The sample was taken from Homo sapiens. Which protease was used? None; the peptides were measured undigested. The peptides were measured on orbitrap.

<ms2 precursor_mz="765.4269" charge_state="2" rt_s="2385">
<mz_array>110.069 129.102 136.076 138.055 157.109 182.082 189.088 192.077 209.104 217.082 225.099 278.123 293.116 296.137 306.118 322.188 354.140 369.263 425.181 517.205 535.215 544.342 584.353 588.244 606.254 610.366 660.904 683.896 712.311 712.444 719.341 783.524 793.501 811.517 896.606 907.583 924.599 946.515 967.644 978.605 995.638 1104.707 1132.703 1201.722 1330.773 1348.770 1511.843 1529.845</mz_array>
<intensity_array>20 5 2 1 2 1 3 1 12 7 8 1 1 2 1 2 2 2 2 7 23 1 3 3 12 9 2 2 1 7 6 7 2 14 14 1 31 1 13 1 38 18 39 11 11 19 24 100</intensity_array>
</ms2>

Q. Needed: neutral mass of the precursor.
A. Evaluating 2 × (m/z − 1.00728) gives 1528.839 Da.

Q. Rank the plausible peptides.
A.
  RVLSQKVIAHSEY (prob. 0.99)

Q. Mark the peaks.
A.
parent	1529.845
b10	1132.703
b9	995.638
b8	924.599
y4	535.215
Imm-H	110.069
b12	1348.770
a10	1104.707
a8	896.606
b7	811.517
a9	967.644
y5	606.254
internal-AH	209.104
b12-18	1330.773
b11-18	1201.722
b11^2	610.366
internal-HS	225.099
b6	712.444
y4-18	517.205
a7	783.524
internal-SE	217.082
y6	719.341
b5	584.353
y5-18	588.244
internal-SE-28	189.088
b7-18	793.501
internal-IAH	322.188
internal-AHSE	425.181
b3	369.263
Imm-Y	136.076
internal-AHS	296.137
internal-HSE	354.140
b8-17	907.583
b9-17	978.605
y1	182.082
y2-18	293.116
y8	946.515